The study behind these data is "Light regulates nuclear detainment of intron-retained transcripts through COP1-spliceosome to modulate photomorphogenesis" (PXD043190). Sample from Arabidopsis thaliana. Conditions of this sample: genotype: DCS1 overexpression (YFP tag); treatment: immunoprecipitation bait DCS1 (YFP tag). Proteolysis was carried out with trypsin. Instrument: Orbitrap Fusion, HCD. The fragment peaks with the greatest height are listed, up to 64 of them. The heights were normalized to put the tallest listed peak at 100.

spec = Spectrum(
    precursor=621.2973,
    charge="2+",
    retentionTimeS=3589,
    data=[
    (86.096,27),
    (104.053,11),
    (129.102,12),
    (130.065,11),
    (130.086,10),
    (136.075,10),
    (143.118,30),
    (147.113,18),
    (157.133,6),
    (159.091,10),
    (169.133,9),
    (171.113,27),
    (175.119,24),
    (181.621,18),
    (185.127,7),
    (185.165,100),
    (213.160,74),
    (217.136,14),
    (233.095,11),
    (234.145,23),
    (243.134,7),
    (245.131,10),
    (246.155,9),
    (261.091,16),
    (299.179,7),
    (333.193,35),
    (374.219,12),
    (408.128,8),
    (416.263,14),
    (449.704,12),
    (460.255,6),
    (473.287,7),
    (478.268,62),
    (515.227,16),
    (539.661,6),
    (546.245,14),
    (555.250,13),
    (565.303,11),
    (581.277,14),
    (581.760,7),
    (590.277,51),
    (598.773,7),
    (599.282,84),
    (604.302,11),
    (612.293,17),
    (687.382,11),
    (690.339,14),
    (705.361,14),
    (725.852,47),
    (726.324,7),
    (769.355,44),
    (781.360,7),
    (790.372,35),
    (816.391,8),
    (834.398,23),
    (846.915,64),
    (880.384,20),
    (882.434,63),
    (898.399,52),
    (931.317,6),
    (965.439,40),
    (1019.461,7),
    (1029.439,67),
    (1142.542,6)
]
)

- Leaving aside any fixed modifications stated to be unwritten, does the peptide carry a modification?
  Yes. The peptide carries the following: oxidation on M5.

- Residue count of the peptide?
  11 residues long.

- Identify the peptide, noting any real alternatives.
  VLMEM(+15.99)GSPFSK
Conf.: 0.99

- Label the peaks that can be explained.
  86.096 = L/I immonium, 104.053 = M immonium, 129.102 = y1-H2O, 130.086 = y1-NH3, 147.113 = y1, 185.165 = a2, 213.160 = b2, 217.136 = internal LM-CO, 233.095 = internal ME-CO, 234.145 = y2, 245.131 = internal LM, 261.091 = internal ME, 408.128 = internal MEM(+15.99), 449.704 = y8(2+), 460.255 = y4-H2O, 478.268 = y4, 515.227 = y9(2+), 565.303 = y5, 604.302 = y6-H2O, 612.293 = precursor-H2O(2+), 705.361 = y7-CH4SO, 769.355 = y7, 834.398 = y8-CH4SO, 880.384 = y8-H2O, 898.399 = y8, 965.439 = y9-CH4SO, 1029.439 = y9

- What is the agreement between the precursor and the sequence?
  Calculation gives m/z 621.2989, hence an error of -2.5 ppm.

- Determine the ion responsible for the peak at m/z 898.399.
  The ion observed at m/z 898.399 is y8. It represents the last 8 residues (EMGSPFSK), charge 1+.